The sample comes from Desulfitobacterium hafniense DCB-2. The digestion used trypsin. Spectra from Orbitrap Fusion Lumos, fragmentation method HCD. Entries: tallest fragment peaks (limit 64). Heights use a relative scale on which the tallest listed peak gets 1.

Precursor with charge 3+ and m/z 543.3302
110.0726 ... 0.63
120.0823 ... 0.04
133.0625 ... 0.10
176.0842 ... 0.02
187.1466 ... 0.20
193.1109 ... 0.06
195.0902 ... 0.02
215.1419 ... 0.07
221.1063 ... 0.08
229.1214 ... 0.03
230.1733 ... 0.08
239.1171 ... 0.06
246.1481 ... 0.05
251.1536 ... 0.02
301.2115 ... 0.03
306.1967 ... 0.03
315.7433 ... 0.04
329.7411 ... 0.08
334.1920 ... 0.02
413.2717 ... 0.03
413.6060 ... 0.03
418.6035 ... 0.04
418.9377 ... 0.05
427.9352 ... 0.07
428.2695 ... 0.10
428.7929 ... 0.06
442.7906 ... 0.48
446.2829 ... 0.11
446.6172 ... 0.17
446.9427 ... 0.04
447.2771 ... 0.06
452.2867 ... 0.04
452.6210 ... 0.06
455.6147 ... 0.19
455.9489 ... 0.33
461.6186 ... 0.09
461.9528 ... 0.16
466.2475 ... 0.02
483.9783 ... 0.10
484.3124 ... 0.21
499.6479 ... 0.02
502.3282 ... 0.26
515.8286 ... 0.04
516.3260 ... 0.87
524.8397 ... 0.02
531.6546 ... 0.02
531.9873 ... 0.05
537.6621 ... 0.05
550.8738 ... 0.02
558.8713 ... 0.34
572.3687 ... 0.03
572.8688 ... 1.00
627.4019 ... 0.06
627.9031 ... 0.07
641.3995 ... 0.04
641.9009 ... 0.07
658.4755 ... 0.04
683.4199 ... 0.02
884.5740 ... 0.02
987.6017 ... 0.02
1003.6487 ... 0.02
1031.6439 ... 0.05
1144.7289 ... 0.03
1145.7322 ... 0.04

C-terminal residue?
It is asparagine (N).

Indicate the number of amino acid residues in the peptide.
Residues: 10.

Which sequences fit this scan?
* (+229.16)-AK(+229.16)PEFLHTLN | 99%

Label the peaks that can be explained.
110.0726 = imm H, 120.0823 = imm F, 133.0625 = y1, 187.1466 = internal TL-CO, 215.1419 = internal TL, 221.1063 = internal HT-H2O, 229.1214 = y2-NH3, 230.1733 = tag ion, 239.1171 = internal HT, 246.1481 = y2, 251.1536 = internal LH, 301.2115 = b1, 329.7411 = b2^2+, 442.7906 = b4^2+, 466.2475 = y4-H2O, 516.3260 = b5^2+, 537.6621 = precursor-NH3^3+, 572.8688 = b6^2+, 641.3995 = b7^2+, 658.4755 = b2, 884.5740 = b4, 1003.6487 = a5, 1031.6439 = b5, 1144.7289 = b6, 1145.7322 = b6 isotope